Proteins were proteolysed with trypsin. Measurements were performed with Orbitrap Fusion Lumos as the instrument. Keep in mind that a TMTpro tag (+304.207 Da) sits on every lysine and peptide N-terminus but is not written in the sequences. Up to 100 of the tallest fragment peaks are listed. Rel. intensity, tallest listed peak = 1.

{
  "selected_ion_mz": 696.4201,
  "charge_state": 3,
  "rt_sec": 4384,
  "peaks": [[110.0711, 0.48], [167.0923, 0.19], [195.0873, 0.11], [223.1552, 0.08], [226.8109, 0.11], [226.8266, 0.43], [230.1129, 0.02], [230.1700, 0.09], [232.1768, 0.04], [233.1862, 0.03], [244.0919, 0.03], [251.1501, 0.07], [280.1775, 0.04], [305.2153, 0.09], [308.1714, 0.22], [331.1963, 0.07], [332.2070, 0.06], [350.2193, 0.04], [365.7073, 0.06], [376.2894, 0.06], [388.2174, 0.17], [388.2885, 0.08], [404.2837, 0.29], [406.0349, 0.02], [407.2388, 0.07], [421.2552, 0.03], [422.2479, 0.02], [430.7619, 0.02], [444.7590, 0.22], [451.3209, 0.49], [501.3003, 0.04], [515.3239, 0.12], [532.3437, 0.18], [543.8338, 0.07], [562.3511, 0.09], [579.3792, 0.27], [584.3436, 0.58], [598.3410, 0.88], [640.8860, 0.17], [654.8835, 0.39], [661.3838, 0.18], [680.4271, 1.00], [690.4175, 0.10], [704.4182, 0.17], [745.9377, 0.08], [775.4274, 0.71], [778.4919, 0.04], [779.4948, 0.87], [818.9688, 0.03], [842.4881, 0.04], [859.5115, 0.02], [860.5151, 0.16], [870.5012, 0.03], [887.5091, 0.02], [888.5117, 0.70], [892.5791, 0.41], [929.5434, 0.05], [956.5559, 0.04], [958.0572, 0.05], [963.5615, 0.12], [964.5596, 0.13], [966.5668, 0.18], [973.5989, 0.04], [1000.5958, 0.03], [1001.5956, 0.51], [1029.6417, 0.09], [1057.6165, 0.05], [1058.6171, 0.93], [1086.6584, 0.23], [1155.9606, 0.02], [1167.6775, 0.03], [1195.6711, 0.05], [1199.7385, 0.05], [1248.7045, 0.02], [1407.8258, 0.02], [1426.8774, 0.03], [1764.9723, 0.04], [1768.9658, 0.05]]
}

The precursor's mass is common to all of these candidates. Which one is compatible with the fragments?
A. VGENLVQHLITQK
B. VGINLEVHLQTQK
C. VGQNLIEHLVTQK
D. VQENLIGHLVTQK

Answer D: VQENLIGHLVTQK.

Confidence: near certain
Peaks accounted for:
y1	451.3209
y2	579.3792
y3	680.4271
y4	779.4948
y5	892.5791
y6	1029.6417
y6(2+)	515.3239
y7	1086.6584
y7(2+)	543.8338
y8	1199.7385
y10	1426.8774
y12(2+)	842.4881
b1	404.2837
b2	532.3437
b3	661.3838
b4	775.4274
b5	888.5117
b6	1001.5956
b7	1058.6171
b8	1195.6711
b8(2+)	598.3410
b9(2+)	654.8835
b10	1407.8258
b10(2+)	704.4182
b12(2+)	818.9688
y2-NH3	562.3511
y3-NH3(2+)	332.2070
b5-H2O	870.5012
b11-H2O(2+)	745.9377
a1	376.2894
a5	860.5151
a6	973.5989
a8	1167.6775
prec-H2O(3+)	690.4175
internal GH-CO	167.0923
internal GH	195.0873
internal HL-CO	223.1552
internal TQ	230.1129
internal EN	244.0919
internal HL	251.1501
internal IGH	308.1714
internal HLV	350.2193
internal GHLV	407.2388
internal LIGH	421.2552
imm. H	110.0711
intact tag	305.2153